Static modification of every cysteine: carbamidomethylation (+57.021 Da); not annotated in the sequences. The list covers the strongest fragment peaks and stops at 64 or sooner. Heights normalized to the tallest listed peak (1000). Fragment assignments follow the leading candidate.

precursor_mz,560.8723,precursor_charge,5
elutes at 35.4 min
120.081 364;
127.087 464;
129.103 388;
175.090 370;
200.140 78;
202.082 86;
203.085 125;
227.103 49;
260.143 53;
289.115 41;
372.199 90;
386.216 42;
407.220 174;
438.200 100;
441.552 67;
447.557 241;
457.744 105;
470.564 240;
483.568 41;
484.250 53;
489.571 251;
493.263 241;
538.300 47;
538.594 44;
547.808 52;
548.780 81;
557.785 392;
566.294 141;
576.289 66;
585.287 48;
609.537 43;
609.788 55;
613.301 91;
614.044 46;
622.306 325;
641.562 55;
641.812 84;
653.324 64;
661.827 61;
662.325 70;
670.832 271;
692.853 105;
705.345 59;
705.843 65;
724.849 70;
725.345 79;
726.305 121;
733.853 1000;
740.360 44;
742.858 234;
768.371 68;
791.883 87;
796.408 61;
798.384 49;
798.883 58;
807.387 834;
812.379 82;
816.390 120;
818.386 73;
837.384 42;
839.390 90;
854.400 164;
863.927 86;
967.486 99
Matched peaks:
mz,ion
733.853,y14-H2O++
807.387,y15-H2O++
557.785,y10++
175.090,a2+
120.081,imm F
622.306,y11++
670.832,y12++
493.263,y9++
447.557,y12+++
742.858,y14++
407.220,y7++
203.085,b2+
816.390,y15++
457.744,y8++
438.200,int PPGGE
613.301,y11-H2O++
202.082,int SN
863.927,y16-H2O++
548.780,y10-H2O++
662.325,y12-NH3++
768.371,b8+
705.843,y13-H2O++ isotope
661.827,y12-H2O++
796.408,y7-NH3+
705.345,y13-H2O++
260.143,int MK
227.103,int PE
585.287,b12++
386.216,y3+
289.115,int SSN
Sequences that fit:
* AMKPPGGESSNLFGSPEEATPSSRPNR: very likely, 90%
Mods: none; Elemental formula: C117H186N36O42S; Theoretical neutral mass: 2799.3246 Da; Precursor error: +0.2 ppm; Matched intensity: 62%; Bonds covered: 11 of 26; Protein match: Jupiter microtubule associated homolog 2 (JPT2, Q9H910); Taxon: Homo sapiens; Precursor neutral mass: 2799.325 Da; Order taken from the database: A1-M2, K3-E8, S9-L12, G14-S15, P21-R24, P25-R27

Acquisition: The sample was prepared from Homo sapiens. Peptides were generated by digestion with trypsin. Spectra were acquired by HCD fragmentation.